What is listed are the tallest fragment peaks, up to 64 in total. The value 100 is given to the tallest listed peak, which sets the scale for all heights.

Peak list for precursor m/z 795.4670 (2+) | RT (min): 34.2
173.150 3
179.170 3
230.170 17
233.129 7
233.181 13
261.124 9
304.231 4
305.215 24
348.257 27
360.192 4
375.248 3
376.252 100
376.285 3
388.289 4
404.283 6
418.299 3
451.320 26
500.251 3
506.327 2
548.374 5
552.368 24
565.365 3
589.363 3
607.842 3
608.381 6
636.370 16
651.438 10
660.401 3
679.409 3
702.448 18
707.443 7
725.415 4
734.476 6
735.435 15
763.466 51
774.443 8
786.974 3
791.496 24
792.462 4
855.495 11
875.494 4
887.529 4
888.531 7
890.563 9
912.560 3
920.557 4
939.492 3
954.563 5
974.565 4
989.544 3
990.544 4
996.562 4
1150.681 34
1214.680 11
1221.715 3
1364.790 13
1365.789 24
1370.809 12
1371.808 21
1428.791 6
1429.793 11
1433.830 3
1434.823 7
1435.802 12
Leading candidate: (+304.21)-APYVGM(+15.99)VTK(+304.21)
Confidence: very strong, 99%
Elemental formula: C60[13C]14H122N12[15N]4O19S
Precursor mass error: +3.2 ppm
Intensity explained: 62%
Protein: CCR4-NOT transcription complex subunit 2 (CNOT2, Q9NZN8)
Position in protein: 256-264
Ions assigned:
173.150 3 ?
179.170 3 ?
230.170 17 ?
233.129 7 ?
233.181 13 ?
261.124 9 ?
304.231 4 ?
305.215 24 whole tag
348.257 27 a1
360.192 4 int. PYV
375.248 3 ?
376.252 100 b1
376.285 3 ?
388.289 4 ?
404.283 6 ?
418.299 3 ?
451.320 26 y1
500.251 3 ?
506.327 2 ?
548.374 5 ?
552.368 24 y2
565.365 3 ?
589.363 3 ?
607.842 3 y8++
608.381 6 ?
636.370 16 b3
651.438 10 y3
660.401 3 ?
679.409 3 ?
702.448 18 ?
707.443 7 a4
725.415 4 ?
734.476 6 y4-CH4SO
735.435 15 b4
763.466 51 parent-CH4SO++
774.443 8 b5-H2O
786.974 3 ?
791.496 24 y5-CH4SO
792.462 4 b5
855.495 11 y5
875.494 4 b6-CH4SO
887.529 4 ?
888.531 7 ?
890.563 9 y6-CH4SO
912.560 3 ?
920.557 4 ?
939.492 3 b6
954.563 5 y6
974.565 4 b7-CH4SO
989.544 3 ?
990.544 4 ?
996.562 4 ?
1150.681 34 y8-CH4SO
1214.680 11 y8
1221.715 3 ?
1364.790 13 ?
1365.789 24 ?
1370.809 12 ?
1371.808 21 ?
1428.791 6 ?
1429.793 11 ?
1433.830 3 ?
1434.823 7 ?
1435.802 12 ?

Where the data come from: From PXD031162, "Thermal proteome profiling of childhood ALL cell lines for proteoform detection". Species sampled: Homo sapiens. Digestion enzyme: trypsin. Recorded with HCD fragmentation (instrument: Q Exactive HF).